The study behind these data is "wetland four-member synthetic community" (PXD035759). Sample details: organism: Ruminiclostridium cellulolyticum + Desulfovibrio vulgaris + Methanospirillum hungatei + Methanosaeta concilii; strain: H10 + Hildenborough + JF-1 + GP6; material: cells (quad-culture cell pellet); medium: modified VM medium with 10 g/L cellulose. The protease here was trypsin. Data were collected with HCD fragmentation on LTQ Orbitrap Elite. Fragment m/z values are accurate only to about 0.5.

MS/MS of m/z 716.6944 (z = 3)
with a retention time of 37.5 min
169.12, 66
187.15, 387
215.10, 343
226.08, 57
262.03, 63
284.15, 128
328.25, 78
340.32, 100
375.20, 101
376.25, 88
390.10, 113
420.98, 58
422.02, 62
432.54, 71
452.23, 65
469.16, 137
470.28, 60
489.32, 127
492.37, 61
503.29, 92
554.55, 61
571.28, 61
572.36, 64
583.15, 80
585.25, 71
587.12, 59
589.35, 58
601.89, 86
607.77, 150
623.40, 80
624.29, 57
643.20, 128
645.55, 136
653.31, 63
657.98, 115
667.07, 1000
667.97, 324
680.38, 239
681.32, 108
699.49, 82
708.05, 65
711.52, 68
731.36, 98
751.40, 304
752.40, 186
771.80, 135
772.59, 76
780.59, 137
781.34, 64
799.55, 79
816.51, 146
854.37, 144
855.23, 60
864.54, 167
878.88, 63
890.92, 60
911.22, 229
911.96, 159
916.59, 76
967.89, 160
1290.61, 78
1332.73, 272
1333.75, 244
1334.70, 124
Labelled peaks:
mz,ion
284.15,y2+ +HK
492.37,y4+ +AH
623.40,y5+ +M
680.38,y6+ +G
751.40,y7+ +A
864.54,y8+ +L
554.55,y10++ +NE
1332.73,y13+ +PAG
667.07,y13++
780.59,y15++ +QV
854.37,y16++ +M[Oxidation]
911.22,y17++ +N
607.77,y17+++
967.89,y18++ +L
645.55,y18+++
215.10,b2+ +TL
328.25,b3+ +L
589.35,b5+ +NM[Oxidation]
816.51,b7+ +QV
643.20,b12++
657.98,y13-H2O++
571.28,b5-H2O+
572.36,b5-NH3+
799.55,b7-NH3+
187.15,a2+
699.49,b13++ or b6-H2O+
681.32,y6+ M+1
752.40,y7+ M+1
1333.75,y13+ M+1
Top hit: TLLNM[Oxidation]QVPAGNELAGMAHHK (prob. 99%)
Chemical formula: C91H150N28O28S2
Theoretical neutral mass: 2147.0616 Da
Matched intensity: 63%
Cleavages seen: 12 of 19
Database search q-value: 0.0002
Protein match: Glucanase (Ccel_0732, B8I7V4)
Species: Ruminiclostridium cellulolyticum